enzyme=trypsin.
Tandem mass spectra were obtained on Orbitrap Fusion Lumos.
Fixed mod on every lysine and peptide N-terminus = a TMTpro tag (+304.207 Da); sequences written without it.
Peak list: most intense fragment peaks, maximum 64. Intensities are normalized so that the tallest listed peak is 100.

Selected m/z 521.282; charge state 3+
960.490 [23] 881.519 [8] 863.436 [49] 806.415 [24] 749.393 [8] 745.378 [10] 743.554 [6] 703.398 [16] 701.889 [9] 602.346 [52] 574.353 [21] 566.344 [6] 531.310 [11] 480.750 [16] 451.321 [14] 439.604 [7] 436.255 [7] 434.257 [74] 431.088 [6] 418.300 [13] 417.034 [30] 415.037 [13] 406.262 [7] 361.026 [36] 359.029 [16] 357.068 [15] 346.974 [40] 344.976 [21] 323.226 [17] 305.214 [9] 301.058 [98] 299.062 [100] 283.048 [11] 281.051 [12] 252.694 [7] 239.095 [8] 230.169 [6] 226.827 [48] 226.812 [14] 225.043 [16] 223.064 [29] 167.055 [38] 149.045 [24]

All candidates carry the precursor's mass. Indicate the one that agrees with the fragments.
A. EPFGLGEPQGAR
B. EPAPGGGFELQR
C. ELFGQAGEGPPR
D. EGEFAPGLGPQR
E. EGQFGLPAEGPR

B
Compare the matched b and y ions: 2 for A, 8 for B, 1 for C, 1 for D and 1 for E.

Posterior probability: 99%
Fragment assignments: 434.257 is b1 | 602.346 is b3 | 863.436 is y8 | 806.415 is y7 | 960.490 is y9 | 574.353 is a3 | 480.750 is y9++ | 531.310 is b2 | 305.214 is intact tag | 749.393 is y6 | 406.262 is a1